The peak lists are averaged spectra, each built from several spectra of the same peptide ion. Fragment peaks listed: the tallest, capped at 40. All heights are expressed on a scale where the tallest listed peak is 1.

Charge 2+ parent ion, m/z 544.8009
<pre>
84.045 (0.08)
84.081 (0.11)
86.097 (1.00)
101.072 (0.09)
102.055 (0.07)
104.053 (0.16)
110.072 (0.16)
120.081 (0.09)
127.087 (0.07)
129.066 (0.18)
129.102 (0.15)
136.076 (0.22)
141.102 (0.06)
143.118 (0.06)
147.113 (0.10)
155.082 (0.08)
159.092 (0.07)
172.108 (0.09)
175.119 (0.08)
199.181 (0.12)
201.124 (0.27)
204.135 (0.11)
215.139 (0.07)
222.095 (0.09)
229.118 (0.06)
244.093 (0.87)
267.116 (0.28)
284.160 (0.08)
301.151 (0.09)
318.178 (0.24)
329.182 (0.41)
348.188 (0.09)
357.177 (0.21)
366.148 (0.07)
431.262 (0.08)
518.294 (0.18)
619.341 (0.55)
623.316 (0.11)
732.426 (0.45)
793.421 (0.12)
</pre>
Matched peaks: 86.097 imm. L/I, 244.093 b3, 619.341 y6, 732.426 y7, 329.182 a4, 201.124 int SL, 318.178 y3, 357.177 b4, 518.294 y5, 129.066 b2, 129.102 y1-H2O, 204.135 y2, 84.081 imm. K-NH3, 147.113 y1, 301.151 y3-NH3, 101.072 a2, 431.262 y4, 215.139 int IT, 229.118 int DI
Peptide call: AGDIITSLNGK [confident, 99%]
Formula: C46H81N13O17 | Backbone bonds with an ion: 9 of 10 | Source protein: Periplasmic pH-dependent serine endoprotease DegQ (degQ, P39099) | Location: 310-320

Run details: The specimen is from Escherichia coli. How were the ions fragmented? By HCD.